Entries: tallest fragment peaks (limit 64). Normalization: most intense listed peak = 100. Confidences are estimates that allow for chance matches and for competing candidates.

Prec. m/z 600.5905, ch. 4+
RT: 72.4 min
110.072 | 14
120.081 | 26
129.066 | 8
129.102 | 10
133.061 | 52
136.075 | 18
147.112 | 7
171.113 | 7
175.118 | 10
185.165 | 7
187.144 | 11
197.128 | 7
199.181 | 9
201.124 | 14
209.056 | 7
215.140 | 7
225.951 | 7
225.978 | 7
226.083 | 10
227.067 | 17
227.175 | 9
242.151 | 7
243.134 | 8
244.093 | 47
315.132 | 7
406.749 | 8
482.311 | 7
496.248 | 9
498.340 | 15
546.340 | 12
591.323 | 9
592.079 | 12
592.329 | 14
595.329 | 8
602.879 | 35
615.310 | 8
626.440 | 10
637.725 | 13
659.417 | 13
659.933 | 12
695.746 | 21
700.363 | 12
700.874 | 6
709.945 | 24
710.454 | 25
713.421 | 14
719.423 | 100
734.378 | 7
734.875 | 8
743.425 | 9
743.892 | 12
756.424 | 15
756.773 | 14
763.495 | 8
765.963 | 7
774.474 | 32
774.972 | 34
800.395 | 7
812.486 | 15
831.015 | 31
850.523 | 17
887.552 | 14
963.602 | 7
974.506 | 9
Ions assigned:
- 175.118: y1
- 498.340: y4
- 626.440: y5
- 763.495: y6
- 850.523: y7
- 963.602: y8
- 482.311: y8(2+)
- 546.340: y9(2+)
- 602.879: y10(2+)
- 659.417: y11(2+)
- 709.945: y12(2+)
- 774.474: y13(2+)
- 831.015: y14(2+)
- 887.552: y15(2+)
- 637.725: y16(3+)
- 695.746: y18(3+)
- 719.423: y19(3+)
- 244.093: b2
- 315.132: b3
- 765.963: y13-NH3(2+)
- 226.083: b2-H2O
- 227.067: b2-NH3
- 187.144: internal TI-CO
- 197.128: internal TI-H2O
- 199.181: internal LI-CO
- 201.124: internal LS
- 215.140: internal TI
- 227.175: internal LI
- 242.151: internal IQ
- 243.134: internal IE
- 110.072: immonium H
- 774.972: y13(2+)+i
Sequence: DQASSHLIETIIQLSHKPLLR - very high
Modified residues: none
Molecular formula: C106H179N31O32
Calculated monoisotopic mass: 2398.3332 Da
Mass error: -0.1 ppm
Matched intensity: 60%
Bond coverage: 16 of 20
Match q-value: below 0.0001
Order taken from the database: D1-Q2, P18-L20

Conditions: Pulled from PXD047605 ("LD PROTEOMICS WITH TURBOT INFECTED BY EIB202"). Sample species: Scophthalmus maximus. The sample: material: liver lipid droplets; time: 48 hours post-injection; treatment: PBS injection (control). The digesting enzyme was trypsin. Peptides were fragmented with HCD and the spectra were recorded on Q Exactive HF.